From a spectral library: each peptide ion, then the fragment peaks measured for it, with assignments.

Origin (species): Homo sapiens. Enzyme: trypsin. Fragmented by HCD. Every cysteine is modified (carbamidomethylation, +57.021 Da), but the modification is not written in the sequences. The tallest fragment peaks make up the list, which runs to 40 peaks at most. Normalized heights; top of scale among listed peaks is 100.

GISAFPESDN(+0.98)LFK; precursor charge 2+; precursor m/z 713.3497
120.081|16 (immonium F);136.075|7;143.118|17 (a2);147.113|4 (y1);171.113|15 (b2);199.181|4;227.103|5 (int PE);240.134|17 (b3-18)
249.160|9;258.144|9 (b3);283.176|4;311.171|21 (b4-18);329.181|7 (b4);345.155|7;363.166|10;429.163|5 (int PESD)
435.258|18;448.256|9;475.727|15 (y8^2);522.294|6 (y4);526.177|4;544.187|9 (int PESDN(+0.98));549.260|7 (y9^2);629.278|4
657.272|7 (int PESDN(+0.98)L);724.349|9 (y6);776.344|5;804.337|5;853.392|7 (y7);869.510|6;932.444|4;950.445|100 (y8)
1063.526|5;1069.625|13;1078.634|5;1097.512|19 (y9);1142.624|6;1150.570|6;1168.545|5 (y10);1255.576|9 (y11)
Conf.: 99%